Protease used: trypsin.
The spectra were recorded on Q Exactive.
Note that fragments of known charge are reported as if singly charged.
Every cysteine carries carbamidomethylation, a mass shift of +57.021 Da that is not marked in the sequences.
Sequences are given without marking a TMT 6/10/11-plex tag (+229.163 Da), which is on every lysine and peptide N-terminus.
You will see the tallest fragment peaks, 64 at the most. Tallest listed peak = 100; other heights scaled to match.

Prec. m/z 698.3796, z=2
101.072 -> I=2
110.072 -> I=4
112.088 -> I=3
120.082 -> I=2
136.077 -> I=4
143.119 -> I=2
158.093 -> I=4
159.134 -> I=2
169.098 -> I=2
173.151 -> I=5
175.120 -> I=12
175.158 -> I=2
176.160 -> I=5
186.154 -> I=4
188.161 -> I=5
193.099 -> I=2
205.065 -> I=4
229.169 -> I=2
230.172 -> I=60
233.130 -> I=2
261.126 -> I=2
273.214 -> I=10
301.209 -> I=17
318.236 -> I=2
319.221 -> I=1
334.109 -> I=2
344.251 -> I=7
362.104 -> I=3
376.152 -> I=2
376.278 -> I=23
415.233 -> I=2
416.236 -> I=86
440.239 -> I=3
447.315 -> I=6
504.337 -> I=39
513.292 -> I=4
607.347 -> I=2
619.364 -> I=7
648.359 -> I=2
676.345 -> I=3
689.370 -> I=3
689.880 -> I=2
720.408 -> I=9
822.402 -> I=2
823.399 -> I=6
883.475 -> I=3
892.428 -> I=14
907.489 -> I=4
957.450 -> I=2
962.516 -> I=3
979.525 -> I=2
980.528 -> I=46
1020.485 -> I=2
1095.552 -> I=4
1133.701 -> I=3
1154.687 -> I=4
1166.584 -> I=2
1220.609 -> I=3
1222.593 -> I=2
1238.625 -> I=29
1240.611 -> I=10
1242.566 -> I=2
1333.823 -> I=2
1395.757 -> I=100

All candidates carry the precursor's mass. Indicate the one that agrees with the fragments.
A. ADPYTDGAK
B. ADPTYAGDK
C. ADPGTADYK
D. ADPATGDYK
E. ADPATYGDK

Candidate A. The matched b and y ions number 14 for A, 9 for B, 8 for C, 8 for D and 8 for E.

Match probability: 0.99
Interpreted peaks:
m/z 136.077: immonium Y
m/z 230.172: whole tag
m/z 233.130: int(PY-CO)
m/z 261.126: int(PY)
m/z 273.214: a1
m/z 301.209: b1
m/z 376.152: int(DPY)
m/z 376.278: y1
m/z 416.236: b2
m/z 447.315: y2
m/z 504.337: y3
m/z 513.292: b3
m/z 619.364: y4
m/z 648.359: a4
m/z 676.345: b4
m/z 689.370: precursor-H2O++
m/z 720.408: y5
m/z 883.475: y6
m/z 892.428: b6
m/z 962.516: y7-H2O
m/z 980.528: y7
m/z 1020.485: b8
m/z 1095.552: y8
m/z 1395.757: precursor